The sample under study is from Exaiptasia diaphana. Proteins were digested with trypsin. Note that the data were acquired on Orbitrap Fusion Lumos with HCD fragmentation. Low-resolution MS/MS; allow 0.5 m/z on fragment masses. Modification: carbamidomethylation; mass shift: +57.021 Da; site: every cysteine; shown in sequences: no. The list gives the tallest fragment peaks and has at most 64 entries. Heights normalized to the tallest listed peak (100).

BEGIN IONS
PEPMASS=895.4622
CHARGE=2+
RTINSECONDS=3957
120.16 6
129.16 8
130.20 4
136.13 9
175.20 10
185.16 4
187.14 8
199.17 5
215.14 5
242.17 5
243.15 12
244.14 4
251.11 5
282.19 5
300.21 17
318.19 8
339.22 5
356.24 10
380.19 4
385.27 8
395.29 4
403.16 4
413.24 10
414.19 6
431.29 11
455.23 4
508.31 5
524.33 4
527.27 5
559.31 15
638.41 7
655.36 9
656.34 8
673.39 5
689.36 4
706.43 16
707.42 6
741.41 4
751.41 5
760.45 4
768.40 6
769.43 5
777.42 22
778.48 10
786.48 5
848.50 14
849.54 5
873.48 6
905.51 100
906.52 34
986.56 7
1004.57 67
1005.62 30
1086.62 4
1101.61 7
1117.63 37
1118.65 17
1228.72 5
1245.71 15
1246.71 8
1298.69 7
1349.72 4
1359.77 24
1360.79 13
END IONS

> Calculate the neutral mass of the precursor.
Neutral mass = 2 × (m/z − 1.00728) = 1788.910 Da.

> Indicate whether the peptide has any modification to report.
No, none.

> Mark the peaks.
y1 +R 175.20, y6 559.31, y7 +F 706.43, y8 +A 777.42, y9 +A 848.50, y10 +G 905.51, y11 +V 1004.57, y12 +L 1117.63, y13 +Q 1245.71, b3 +EST 318.19, b6 +INQ 673.39, b7 +L 786.48, y7-NH3 689.36, y8-NH3 760.45, y11-H2O 986.56, y13-NH3 1228.72, b2-H2O 199.17, b3-H2O 300.21, b5-H2O 527.27, b6-H2O 655.36, b7-H2O 768.40, b4-H2O or y4-H2O 413.24, y4 or b4 431.29, y14 or b14 1359.77, imm F 120.16, y7 isotope 707.42, y8 isotope 778.48, y9 isotope 849.54, y10 isotope 906.52, y11 isotope 1005.62, y12 isotope 1118.65, y13 isotope 1246.71

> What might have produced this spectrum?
{"ESTINQLVGAAFGAAGQR": "confident"}

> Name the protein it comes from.
methylmalonate-semialdehyde dehydrogenase (CoA acylating) (A0A913X591), residues 287 to 304.

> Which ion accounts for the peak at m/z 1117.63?
The signal at m/z 1117.63 is annotated y12: the last 12 residues (LVGAAFGAAGQR), charge 1+.